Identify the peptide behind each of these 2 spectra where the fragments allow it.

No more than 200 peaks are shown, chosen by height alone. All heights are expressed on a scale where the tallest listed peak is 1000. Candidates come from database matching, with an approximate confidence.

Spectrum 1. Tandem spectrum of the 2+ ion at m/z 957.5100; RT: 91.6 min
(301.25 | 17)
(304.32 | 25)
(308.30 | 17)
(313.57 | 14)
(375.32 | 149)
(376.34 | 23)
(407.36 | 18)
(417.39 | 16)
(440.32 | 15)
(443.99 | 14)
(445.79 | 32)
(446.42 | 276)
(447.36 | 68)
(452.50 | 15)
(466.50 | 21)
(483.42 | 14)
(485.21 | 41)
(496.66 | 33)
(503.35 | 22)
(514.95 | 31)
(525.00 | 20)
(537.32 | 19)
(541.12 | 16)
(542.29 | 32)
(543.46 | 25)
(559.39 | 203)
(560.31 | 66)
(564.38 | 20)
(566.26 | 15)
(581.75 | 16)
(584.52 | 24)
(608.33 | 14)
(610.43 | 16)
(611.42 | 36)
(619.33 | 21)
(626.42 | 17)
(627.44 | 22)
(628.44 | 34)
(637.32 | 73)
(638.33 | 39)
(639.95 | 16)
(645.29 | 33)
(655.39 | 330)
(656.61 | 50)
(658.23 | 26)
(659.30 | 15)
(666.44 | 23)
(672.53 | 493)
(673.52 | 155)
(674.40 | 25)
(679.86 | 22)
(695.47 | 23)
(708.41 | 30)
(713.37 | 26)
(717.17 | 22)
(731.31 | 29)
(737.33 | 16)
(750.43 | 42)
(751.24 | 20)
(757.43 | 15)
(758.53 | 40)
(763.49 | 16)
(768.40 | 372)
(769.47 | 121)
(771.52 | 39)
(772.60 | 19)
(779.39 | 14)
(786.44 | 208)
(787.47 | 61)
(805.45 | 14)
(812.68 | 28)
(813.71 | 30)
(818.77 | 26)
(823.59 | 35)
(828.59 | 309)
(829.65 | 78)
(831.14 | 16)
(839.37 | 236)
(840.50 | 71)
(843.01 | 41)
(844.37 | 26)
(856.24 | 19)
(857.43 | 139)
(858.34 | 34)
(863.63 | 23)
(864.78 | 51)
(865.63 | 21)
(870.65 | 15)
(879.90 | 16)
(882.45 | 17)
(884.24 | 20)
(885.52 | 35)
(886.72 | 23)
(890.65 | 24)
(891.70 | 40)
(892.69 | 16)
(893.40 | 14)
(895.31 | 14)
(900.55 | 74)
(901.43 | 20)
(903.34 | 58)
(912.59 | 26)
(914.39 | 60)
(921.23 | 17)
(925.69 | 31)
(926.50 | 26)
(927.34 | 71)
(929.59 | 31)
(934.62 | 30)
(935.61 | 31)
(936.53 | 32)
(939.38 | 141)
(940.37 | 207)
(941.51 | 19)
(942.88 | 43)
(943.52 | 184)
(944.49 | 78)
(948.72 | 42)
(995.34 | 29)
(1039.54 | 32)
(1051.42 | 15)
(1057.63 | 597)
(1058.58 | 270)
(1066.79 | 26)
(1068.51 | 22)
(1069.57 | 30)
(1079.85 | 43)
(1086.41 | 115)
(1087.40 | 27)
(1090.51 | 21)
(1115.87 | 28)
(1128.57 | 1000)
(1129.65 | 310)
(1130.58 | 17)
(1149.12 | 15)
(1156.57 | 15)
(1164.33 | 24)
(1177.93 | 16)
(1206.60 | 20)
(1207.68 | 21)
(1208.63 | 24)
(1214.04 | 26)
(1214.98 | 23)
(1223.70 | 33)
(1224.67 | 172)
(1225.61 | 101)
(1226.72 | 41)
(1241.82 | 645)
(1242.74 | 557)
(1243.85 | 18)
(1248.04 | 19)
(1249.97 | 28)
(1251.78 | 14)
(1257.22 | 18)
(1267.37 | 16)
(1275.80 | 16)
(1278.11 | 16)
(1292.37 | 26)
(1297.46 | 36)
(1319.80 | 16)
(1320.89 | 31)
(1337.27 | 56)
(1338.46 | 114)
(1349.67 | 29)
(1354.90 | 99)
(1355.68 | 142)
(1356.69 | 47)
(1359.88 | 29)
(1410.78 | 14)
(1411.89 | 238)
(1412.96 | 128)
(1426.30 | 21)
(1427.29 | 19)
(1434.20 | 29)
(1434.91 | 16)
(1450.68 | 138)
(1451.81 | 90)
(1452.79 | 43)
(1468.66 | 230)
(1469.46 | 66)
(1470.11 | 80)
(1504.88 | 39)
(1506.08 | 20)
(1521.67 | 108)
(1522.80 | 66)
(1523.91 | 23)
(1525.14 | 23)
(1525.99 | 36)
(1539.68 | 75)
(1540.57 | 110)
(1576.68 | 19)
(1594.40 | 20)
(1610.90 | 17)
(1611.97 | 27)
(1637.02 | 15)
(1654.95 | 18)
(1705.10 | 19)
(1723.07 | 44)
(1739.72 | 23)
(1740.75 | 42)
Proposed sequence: RC[Carbamidomethyl]LDKLLHYRPSAER
Estimated confidence: 80%
Close rivals: RC[Carbamidomethyl]LKDLLHYRPSAER - 5%
The order of two neighbouring residues is in doubt.
Annotated peaks (top candidate): [(304.32, "y(2)"), (375.32, "y(3)"), (376.34, "y(3) iso1"), (559.39, "y(5)"), (560.31, "y(5) iso1"), (655.39, "b(5)-H2O"), (758.53, "a(6)"), (768.40, "b(6)-H2O"), (786.44, "b(6)"), (787.47, "b(6) iso1"), (1128.57, "y(9)"), (1129.65, "y(9) iso1"), (1223.70, "y(10)-H2O"), (1224.67, "y(10)-NH3"), (1225.61, "y(10)-NH3 iso1"), (1241.82, "y(10)"), (1242.74, "y(10) iso1"), (1355.68, "b(10)"), (1356.69, "b(10) iso1")]

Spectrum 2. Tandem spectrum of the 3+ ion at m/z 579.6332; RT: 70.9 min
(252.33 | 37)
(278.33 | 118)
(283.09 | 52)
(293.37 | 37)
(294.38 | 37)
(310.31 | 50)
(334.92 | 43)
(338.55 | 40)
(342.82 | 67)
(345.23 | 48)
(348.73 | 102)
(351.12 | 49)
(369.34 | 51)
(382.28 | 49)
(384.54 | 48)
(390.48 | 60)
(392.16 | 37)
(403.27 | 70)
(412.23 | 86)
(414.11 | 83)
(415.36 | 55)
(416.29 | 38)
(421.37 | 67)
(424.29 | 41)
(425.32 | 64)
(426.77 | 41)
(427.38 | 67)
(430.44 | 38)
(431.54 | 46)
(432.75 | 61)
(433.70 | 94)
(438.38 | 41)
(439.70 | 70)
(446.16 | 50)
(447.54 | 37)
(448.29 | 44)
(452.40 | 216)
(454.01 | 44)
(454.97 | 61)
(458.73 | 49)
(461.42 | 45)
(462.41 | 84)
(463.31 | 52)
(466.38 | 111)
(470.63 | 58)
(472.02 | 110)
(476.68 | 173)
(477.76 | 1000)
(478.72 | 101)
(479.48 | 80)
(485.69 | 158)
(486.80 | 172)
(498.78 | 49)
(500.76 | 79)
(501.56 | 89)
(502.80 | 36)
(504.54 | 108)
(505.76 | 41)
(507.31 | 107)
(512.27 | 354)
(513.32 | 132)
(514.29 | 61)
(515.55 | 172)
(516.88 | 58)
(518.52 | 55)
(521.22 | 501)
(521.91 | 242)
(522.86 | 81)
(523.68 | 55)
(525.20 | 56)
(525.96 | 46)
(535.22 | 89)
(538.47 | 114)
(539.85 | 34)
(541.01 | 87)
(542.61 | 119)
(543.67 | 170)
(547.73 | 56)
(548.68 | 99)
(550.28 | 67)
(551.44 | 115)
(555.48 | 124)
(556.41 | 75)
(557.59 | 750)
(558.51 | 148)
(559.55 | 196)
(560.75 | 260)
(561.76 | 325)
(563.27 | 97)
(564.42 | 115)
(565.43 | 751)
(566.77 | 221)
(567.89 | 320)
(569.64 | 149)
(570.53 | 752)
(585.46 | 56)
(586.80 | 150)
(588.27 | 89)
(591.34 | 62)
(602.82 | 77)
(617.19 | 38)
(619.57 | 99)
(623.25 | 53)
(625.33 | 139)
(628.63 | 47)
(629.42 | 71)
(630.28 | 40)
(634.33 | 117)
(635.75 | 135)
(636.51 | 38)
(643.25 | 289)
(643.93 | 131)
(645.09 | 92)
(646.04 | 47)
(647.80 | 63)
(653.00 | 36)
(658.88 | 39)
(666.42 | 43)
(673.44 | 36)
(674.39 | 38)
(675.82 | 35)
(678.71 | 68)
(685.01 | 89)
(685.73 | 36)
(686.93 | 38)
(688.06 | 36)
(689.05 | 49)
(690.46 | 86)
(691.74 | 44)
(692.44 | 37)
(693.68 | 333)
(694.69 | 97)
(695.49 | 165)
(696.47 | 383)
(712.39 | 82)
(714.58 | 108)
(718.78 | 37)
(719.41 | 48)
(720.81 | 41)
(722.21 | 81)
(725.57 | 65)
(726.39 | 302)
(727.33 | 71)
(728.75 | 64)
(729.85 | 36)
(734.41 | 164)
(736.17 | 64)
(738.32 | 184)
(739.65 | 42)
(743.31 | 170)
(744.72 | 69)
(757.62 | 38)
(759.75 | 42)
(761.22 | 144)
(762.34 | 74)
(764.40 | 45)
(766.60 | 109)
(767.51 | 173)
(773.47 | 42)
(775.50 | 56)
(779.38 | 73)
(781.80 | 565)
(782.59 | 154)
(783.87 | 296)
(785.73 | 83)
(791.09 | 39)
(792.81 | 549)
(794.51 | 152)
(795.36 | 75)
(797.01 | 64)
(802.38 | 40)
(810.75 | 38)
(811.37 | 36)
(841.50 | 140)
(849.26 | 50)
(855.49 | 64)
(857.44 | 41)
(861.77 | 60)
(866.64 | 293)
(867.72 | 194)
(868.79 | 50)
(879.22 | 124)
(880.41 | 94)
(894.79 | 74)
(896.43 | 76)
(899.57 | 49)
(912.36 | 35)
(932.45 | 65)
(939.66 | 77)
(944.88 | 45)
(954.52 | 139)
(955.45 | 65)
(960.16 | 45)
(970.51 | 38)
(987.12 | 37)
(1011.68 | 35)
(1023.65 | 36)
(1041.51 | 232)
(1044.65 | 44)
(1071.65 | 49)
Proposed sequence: MAAPWWRAAFFGIGR
Estimated confidence: 40%
Annotated peaks: [(512.27, "b(9)-H2O++ or y(13)+++"), (521.22, "b(9)++"), (696.47, "y(6)"), (743.31, "b(6)"), (767.51, "y(7)"), (781.80, "b(14)++"), (899.57, "b(7)"), (970.51, "b(8)"), (1041.51, "b(9)")]

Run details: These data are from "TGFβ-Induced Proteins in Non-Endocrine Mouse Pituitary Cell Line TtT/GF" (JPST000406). The sample was sourced from Mus musculus. Sample details: strain: TtT/GF; material: cultured cells; silac mix: vehicle (light) and TGFβ (heavy); fraction: fraction 4. Digestion of the proteins employed trypsin. Acquisition instrument: LTQ Orbitrap. Low-resolution MS/MS; allow 0.5 m/z on fragment masses.